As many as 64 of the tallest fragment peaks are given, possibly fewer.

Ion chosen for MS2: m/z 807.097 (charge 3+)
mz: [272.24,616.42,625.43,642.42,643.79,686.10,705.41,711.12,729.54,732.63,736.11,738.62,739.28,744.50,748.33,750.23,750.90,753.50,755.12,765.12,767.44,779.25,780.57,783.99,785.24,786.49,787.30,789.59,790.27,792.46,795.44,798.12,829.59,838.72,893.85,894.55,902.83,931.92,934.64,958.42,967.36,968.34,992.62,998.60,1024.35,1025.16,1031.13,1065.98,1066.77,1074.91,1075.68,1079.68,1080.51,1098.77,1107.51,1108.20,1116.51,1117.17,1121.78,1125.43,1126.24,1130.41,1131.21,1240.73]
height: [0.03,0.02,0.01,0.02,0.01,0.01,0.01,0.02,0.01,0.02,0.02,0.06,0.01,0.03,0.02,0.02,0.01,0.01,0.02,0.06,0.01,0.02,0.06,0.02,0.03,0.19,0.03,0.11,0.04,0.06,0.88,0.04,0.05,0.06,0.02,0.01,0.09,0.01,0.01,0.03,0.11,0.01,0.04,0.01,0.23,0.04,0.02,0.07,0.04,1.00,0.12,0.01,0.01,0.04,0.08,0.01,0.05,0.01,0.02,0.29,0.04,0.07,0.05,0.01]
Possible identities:
  (cam)-ITTNEQFNELIQSDKEIIVK, 80%
Measured neutral mass: 2418.269 Da
Annotation: 765.12 = y13^2+ | 838.72 = y14^2+ | 902.83 = y15^2+ | 967.36 = y16^2+ | 1024.35 = y17^2+ | 1074.91 = y18^2+ | 1125.43 = y19^2+ | 272.24 = b2 | 744.50 = b6 | 829.59 = y14-18^2+

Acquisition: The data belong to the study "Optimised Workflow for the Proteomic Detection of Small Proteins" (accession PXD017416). The biological source of the sample is Bacillus subtilis subsp. subtilis str. 168. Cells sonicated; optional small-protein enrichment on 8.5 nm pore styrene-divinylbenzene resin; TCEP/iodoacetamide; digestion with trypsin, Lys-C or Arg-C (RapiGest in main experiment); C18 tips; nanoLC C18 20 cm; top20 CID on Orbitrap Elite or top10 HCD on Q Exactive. Sample details: strain: 168 trp+; material: cells; extract: trypsin digest; method: LTQ Orbitrap Elite, CID. Enzyme used for proteolysis: trypsin. Acquired with CID fragmentation. Expect fragment mass errors of up to 0.5 m/z.